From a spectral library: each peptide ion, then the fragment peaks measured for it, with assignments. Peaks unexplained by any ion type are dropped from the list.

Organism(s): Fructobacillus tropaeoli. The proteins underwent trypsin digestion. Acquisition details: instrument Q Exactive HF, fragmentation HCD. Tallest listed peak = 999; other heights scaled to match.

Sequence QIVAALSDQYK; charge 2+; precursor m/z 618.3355
pico 72.081 intens. 999 V immonium
pico 84.045 intens. 96 Q-NH3 immonium
pico 84.081 intens. 100 K-NH3 immonium
pico 86.097 intens. 706 L/I immonium
pico 101.071 intens. 180 a1
pico 129.102 intens. 146 y1-H2O
pico 130.086 intens. 58 y1-NH3
pico 136.075 intens. 112 Y immonium
pico 143.081 intens. 45 internal AA
pico 143.118 intens. 62 internal VA-CO
pico 147.113 intens. 169 y1
pico 171.112 intens. 100 internal VA
pico 201.123 intens. 35 internal LS
pico 214.155 intens. 910 a2
pico 224.139 intens. 365 b2-H2O
pico 225.122 intens. 58 b2-NH3
pico 242.149 intens. 456 b2
pico 244.090 intens. 30 internal DQ
pico 310.175 intens. 102 y2
pico 323.207 intens. 129 b3-H2O
pico 324.191 intens. 423 b3-NH3
pico 331.124 intens. 59 internal SDQ
pico 341.217 intens. 80 b3
pico 394.242 intens. 86 b4-H2O
pico 395.230 intens. 247 b4-NH3
pico 421.209 intens. 114 y3-NH3
pico 438.230 intens. 139 y3
pico 444.210 intens. 43 internal LSDQ
pico 465.279 intens. 61 b5-H2O
pico 466.267 intens. 83 b5-NH3
pico 553.259 intens. 60 y4
pico 640.294 intens. 201 y5
pico 753.372 intens. 125 y6
pico 824.407 intens. 67 y7
Probability correct: 0.99

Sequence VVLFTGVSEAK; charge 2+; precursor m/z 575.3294
pico 72.081 intens. 999 V immonium
pico 74.061 intens. 21 T immonium
pico 84.081 intens. 23 K-NH3 immonium
pico 86.097 intens. 541 L/I immonium
pico 120.081 intens. 153 F immonium
pico 129.102 intens. 48 y1-H2O
pico 130.086 intens. 21 y1-NH3
pico 147.113 intens. 41 y1
pico 157.097 intens. 36 internal GV
pico 171.149 intens. 920 a2
pico 185.165 intens. 32 internal VL-CO
pico 199.144 intens. 702 b2
pico 201.122 intens. 26 y2-NH3
pico 213.159 intens. 40 internal VL
pico 218.150 intens. 72 y2
pico 233.164 intens. 148 internal LF-CO
pico 249.124 intens. 26 internal FT
pico 258.146 intens. 29 y5-H2O++
pico 261.159 intens. 63 internal LF
pico 312.230 intens. 93 b3
pico 329.180 intens. 25 y3-H2O
pico 434.223 intens. 122 y4
pico 590.312 intens. 67 y6
pico 691.357 intens. 176 y7
pico 838.426 intens. 34 y8
Probability correct: 0.99

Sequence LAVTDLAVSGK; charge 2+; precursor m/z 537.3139
pico 60.045 intens. 42 S immonium
pico 72.081 intens. 593 V immonium
pico 74.061 intens. 30 T immonium
pico 84.081 intens. 123 K-NH3 immonium
pico 86.097 intens. 999 L/I immonium
pico 88.040 intens. 27 D immonium
pico 129.102 intens. 127 y1-H2O
pico 130.086 intens. 96 y1-NH3
pico 147.113 intens. 175 y1
pico 157.134 intens. 158 a2
pico 185.128 intens. 180 b2
pico 187.108 intens. 54 y2-NH3
pico 291.166 intens. 60 y3
pico 316.149 intens. 35 internal VTD
pico 373.211 intens. 35 y4-NH3
pico 390.236 intens. 29 y4
pico 461.268 intens. 27 y5
Probability correct: 0.99